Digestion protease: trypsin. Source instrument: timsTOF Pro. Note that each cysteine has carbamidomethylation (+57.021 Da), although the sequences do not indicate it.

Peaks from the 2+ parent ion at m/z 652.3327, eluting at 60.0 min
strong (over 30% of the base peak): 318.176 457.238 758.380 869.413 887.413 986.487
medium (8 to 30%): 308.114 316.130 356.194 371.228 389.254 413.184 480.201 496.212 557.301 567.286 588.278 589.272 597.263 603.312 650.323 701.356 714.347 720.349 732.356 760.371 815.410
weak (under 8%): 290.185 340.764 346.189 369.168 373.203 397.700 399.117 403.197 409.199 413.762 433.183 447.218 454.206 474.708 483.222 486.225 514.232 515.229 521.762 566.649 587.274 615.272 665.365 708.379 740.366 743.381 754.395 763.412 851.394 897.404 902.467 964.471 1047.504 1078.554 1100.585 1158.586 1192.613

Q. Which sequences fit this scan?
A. FGIVEGLMTTVH
Match confidence: confident, 99%
Other candidates: none in contention

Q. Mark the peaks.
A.
290.185  a3
318.176  b3
356.194  y3
403.197  int(GLMT)
457.238  y4
588.278  y5
603.312  b6
701.356  y6
740.366  y7-H2O
758.380  y7
869.413  y8-H2O
887.413  y8
986.487  y9